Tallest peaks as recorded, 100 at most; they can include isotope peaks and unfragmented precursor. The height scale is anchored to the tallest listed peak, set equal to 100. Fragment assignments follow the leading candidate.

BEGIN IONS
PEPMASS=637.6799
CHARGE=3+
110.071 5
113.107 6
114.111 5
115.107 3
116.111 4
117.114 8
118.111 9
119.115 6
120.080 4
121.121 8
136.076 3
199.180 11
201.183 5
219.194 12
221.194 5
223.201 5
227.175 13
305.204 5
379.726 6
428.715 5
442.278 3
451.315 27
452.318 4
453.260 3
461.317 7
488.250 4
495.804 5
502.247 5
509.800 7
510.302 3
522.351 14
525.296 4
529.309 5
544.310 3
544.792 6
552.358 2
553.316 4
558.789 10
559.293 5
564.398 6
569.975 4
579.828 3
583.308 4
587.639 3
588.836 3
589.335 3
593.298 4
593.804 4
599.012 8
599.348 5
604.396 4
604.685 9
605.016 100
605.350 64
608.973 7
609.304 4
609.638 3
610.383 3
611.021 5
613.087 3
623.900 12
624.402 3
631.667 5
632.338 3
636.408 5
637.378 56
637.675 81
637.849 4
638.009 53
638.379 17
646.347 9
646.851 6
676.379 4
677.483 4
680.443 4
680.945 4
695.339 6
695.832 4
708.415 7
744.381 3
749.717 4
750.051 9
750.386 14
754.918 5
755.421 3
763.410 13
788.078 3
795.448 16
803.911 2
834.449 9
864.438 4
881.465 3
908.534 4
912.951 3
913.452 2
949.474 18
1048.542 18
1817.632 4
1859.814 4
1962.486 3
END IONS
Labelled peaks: 451.315: y1, 522.351: y2, 708.415: y4, 795.448: y5, 908.534: y6, 461.317: b1, 428.715: b4++, 502.247: b5++, 558.789: b6++, 695.339: b9++, 379.726: b4-H3PO4++, 453.260: b5-H3PO4++, 509.800: b6-H3PO4++, 553.316: b7-H3PO4++, 593.298: b7-H2O++, 593.804: b7-NH3++, 588.836: b8-H3PO4++, 646.347: b9-H3PO4++, 605.016: precursor-H3PO4+++, 631.667: precursor-H2O+++, 637.675: precursor+++, 113.107: tag reporter, 114.111: tag reporter, 115.107: tag reporter, 116.111: tag reporter, 117.114: tag reporter, 118.111: tag reporter, 119.115: tag reporter, 121.121: tag reporter, 452.318: y1 M+1, 510.302: b6-H3PO4++ M+1, 559.293: b6++ M+1, 589.335: b8-H3PO4++ M+1, 605.350: precursor-H3PO4+++ M+1, 638.009: precursor+++ M+1, 646.851: b9-H3PO4++ M+1, 695.832: b9++ M+1
Sequence: [+304.2054]-RIS[+79.9663]DFLSADAK[+304.2054]
Conf.: 99%
Modifications: an iTRAQ 8-plex tag on the N-terminus, phosphorylation on S3 and an iTRAQ 8-plex tag on K11
Elemental formula: C67[13C]14H136N21[15N]2O27P
Precursor neutral mass: 1910.018 Da
Order taken from the database: I2-D4, A8-D9

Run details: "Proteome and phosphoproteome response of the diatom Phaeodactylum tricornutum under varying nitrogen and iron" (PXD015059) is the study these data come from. The sample material stems from Phaeodactylum tricornutum. The sample: material: cells; fraction: fraction 1. Spectrometer: LTQ Orbitrap Velos.